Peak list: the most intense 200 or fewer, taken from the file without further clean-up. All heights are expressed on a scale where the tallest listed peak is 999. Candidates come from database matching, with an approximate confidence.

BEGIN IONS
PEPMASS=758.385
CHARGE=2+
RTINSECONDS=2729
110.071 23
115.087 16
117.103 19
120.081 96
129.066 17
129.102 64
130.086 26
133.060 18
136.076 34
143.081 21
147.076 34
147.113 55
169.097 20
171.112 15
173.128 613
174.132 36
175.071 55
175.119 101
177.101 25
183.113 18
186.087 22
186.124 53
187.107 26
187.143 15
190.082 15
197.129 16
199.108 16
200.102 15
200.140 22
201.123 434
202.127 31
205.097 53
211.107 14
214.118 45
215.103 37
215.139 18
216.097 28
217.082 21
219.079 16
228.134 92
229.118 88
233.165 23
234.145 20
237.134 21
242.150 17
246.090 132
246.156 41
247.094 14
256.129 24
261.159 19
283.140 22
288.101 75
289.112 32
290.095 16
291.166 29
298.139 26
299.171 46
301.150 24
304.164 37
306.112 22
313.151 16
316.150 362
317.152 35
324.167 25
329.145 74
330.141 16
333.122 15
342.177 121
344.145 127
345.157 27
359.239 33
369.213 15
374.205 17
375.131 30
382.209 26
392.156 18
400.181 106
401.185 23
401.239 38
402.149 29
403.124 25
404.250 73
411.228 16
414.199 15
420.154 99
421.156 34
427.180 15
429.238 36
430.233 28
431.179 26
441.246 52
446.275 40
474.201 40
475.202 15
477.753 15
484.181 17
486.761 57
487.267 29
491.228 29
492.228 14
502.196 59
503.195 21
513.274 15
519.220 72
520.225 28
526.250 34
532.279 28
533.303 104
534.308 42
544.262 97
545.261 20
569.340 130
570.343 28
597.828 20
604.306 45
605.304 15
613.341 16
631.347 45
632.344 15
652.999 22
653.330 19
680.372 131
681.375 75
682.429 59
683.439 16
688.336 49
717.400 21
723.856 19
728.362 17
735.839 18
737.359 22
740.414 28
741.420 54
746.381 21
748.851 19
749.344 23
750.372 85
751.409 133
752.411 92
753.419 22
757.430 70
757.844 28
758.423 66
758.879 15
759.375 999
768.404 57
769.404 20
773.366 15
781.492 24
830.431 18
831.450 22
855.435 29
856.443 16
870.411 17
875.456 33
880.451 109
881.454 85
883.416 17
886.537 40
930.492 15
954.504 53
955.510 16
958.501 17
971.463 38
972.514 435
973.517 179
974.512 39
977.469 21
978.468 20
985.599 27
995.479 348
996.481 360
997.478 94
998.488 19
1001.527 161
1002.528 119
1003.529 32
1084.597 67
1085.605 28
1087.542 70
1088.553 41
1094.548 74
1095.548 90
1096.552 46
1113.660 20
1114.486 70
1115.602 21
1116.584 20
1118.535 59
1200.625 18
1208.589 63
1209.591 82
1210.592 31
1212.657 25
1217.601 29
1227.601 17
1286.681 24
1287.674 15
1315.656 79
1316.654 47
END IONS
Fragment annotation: 173.13 -> a2; 972.51 -> y9; 201.12 -> b2; 316.15 -> b3; 973.52 -> y9 isotope; 344.15 -> internal DLD; 342.18 -> y3; 544.26 -> b5; 1315.66 -> y12; 1087.54 -> y10; 486.76 -> y9²⁺; 954.50 -> y9-H2O; 441.25 -> y4; 1316.65 -> y12 isotope; 604.31 -> y5; 631.35 -> internal PGTLYV; 1088.55 -> y10 isotope; 974.51 -> y9 2nd isotope; 401.24 -> a4; 429.24 -> b4; 174.13 -> a2 isotope; 317.15 -> b3 isotope; 526.25 -> b5-H2O; 136.08 -> imm Y; 875.46 -> y8; 202.13 -> b2 isotope; 487.27 -> y9²⁺ isotope; 532.28 -> internal PGTLY; 187.11 -> y2-H2O; 298.14 -> b3-H2O; 324.17 -> y3-H2O; 256.13 -> internal PGT; 110.07 -> imm H; 717.40 -> y6; 545.26 -> b5 isotope; 1200.63 -> y11; 183.11 -> b2-H2O; 411.23 -> b4-H2O; 955.51 -> y9-H2O isotope; 369.21 -> internal PGTL; 632.34 -> internal PGTLYV isotope; 605.30 -> y5 isotope; 477.75 -> y9-H2O²⁺
Suggested sequence: TVDLDPGTLYVHSV
Reliability: confident
PTMs: none | Calculated monoisotopic mass: 1514.7617 Da | Bonds covered: 9 of 13 | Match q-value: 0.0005
Apparently also in the isolation window: SSMNVDEAFSSLAR/2 at m/z 757.35, with 175.07 -> b2; 175.12 -> y1; 246.16 -> y2; 306.11 -> b3; 359.24 -> y3; 420.15 -> b4; 446.28 -> y4; 519.22 -> b5; 533.30 -> y5; 680.37 -> y6; 751.41 -> y7; 880.45 -> y8; 995.48 -> y9; 1094.55 -> y10; 1208.59 -> y11

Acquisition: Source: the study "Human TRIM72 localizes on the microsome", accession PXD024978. The sample analysed here came from Homo sapiens. Conditions of this sample: strain: HEK293T; material: TRIM72-bound microvesicle fraction (size exclusion chromatography); genotype: overexpression of 2xStrep-tagged human TRIM72; time: 48 h after transfection; extract: streptactin affinity purification and size exclusion fraction, FASP digest. Proteins were digested with trypsin. Spectra were acquired by HCD fragmentation; the instrument was Q Exactive.